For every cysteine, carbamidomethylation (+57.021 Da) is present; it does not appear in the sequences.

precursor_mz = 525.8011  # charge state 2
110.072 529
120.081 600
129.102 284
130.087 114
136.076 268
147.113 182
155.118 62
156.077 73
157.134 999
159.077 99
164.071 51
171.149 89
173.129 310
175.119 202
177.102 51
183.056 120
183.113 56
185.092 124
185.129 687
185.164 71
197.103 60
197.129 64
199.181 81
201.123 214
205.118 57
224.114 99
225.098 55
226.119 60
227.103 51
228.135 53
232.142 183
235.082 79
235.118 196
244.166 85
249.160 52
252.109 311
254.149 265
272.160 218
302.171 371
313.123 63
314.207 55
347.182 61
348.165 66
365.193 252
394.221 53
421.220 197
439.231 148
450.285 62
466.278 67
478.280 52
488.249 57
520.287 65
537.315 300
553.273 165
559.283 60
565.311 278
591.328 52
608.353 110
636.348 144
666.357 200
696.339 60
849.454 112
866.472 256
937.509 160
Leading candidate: IASLLNHPSV, firm, 99%
Molecular formula: C47H79N13O14
Calculated mass: 1049.5869 Da
Precursor error: +0.7 ppm
Share of listed intensity explained: 59%
Bond coverage: 8 of 9
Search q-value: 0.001
Source protein: SFRICE_000002 (LOC118263343, A0A2H1VGV9)
Position in protein: 294-303
Taxon: Spodoptera frugiperda
Observed mass: 1049.588 Da
Residues whose order the peaks leave open: S9-V10
Fragment matches: [(205.118, "y2"), (302.171, "y3"), (439.231, "y4"), (553.273, "y5"), (666.357, "y6"), (866.472, "y8"), (937.509, "y9"), (185.129, "b2"), (272.160, "b3"), (421.220, "y4-H2O"), (849.454, "y8-NH3"), (254.149, "b3-H2O"), (157.134, "a2"), (244.166, "a3"), (159.077, "internal-AS"), (173.129, "internal-SL-CO"), (183.113, "internal-SL-H2O"), (185.092, "internal-PS"), (201.123, "internal-SL"), (224.114, "internal-NH-CO"), (228.135, "internal-LN"), (235.118, "internal-HP"), (252.109, "internal-NH"), (314.207, "internal-SLL"), (365.193, "internal-LNH"), (478.280, "internal-LLNH"), (110.072, "imm. H")]

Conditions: The study covers Spodoptera frugiperda and Trichoplusia ni. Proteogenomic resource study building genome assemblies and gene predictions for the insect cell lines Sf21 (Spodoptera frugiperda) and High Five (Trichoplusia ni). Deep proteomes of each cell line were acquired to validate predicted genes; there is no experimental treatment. Sample conditions: strain: Sf21; material: cells; extract: tryptic peptides, high pH reversed-phase prefractionated; method: MaxQuant Andromeda peak list, HCD FTMS. Peptides were generated by digestion with trypsin. Where isotope peaks gave a fragment's charge, it was converted to its singly charged m/z.